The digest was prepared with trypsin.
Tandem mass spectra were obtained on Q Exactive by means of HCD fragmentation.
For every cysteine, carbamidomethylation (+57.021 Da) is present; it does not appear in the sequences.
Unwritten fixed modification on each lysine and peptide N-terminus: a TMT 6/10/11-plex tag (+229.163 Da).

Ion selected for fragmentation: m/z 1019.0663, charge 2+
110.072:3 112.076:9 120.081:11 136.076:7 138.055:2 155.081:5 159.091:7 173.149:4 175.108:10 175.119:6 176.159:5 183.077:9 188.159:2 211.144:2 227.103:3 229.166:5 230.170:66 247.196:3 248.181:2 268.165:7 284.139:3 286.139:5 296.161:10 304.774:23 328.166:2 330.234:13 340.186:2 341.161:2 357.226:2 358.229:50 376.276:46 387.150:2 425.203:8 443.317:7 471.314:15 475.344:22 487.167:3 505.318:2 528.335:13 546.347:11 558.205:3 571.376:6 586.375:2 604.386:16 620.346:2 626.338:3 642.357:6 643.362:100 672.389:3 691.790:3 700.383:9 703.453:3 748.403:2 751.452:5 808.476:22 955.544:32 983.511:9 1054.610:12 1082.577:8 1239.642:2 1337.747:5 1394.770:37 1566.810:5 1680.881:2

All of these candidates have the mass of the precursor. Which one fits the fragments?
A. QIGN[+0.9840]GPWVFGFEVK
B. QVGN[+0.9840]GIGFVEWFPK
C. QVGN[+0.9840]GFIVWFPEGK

A.

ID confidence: very strong, 99%
Peak annotations: 376.276 -> y1 | 475.344 -> y2 | 604.386 -> y3 | 751.452 -> y4 | 808.476 -> y5 | 955.544 -> y6 | 1054.610 -> y7 | 1337.747 -> y9 | 1394.770 -> y10 | 1566.810 -> y12 | 358.229 -> b1 | 471.314 -> b2 | 528.335 -> b3 | 643.362 -> b4 | 700.383 -> b5 | 983.511 -> b7 | 1082.577 -> b8 | 586.375 -> y3-H2O | 626.338 -> b4-NH3 | 330.234 -> a1 | 443.317 -> a2 | 672.389 -> a5 | 155.081 -> int. GP | 284.139 -> int. PW | 286.139 -> int. IGN[+0.9840] | 341.161 -> int. GPW | 120.081 -> imm(F) | 159.091 -> imm(W) | 230.170 -> intact tag